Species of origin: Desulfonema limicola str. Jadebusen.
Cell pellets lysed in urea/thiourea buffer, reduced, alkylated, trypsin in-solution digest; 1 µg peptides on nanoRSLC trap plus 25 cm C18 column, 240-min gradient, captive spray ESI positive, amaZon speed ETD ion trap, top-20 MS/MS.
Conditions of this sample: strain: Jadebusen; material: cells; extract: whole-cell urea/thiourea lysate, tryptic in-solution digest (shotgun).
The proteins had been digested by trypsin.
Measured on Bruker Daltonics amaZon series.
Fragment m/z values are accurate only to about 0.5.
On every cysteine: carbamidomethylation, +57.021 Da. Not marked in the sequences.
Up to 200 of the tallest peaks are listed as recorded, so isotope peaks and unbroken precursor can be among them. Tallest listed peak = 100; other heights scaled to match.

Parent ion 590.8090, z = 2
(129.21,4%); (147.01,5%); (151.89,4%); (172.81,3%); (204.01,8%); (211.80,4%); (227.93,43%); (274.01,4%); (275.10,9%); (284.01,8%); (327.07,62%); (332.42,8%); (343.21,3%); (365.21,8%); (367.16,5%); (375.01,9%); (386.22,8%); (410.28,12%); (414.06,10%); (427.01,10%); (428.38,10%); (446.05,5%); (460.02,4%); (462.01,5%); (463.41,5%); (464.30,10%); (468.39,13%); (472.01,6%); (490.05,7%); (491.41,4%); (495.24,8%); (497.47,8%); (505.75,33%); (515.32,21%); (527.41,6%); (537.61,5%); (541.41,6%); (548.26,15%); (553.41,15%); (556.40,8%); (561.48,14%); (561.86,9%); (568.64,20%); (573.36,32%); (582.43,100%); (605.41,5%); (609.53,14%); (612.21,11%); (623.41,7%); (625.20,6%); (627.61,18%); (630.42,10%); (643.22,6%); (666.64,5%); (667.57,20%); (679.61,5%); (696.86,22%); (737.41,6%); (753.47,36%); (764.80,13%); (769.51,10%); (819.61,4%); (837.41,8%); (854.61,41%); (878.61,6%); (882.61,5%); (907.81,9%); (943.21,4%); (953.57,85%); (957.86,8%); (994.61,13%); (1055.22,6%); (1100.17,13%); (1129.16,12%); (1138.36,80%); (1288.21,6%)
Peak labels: 953.57: y9, 327.07: b3, 227.93: b2, 854.61: y8, 753.47: y7, 515.32: b5, 548.26: y5-NH3, 468.39: y4, 410.28: b4-H2O, 428.38: b4, 497.47: b5-H2O, 204.01: y2, 837.41: y8-NH3, 541.41: y10²⁺, 367.16: y3, 147.01: y1, 129.21: y1-H2O
Best candidate: VQVTSTPTYGK
Assignment confidence: 0.99
Modifications: none; Elemental formula: C52H85N13O18; Calculated mass: 1179.6136 Da; Mass error: -8.6 ppm; Intensity explained: 35%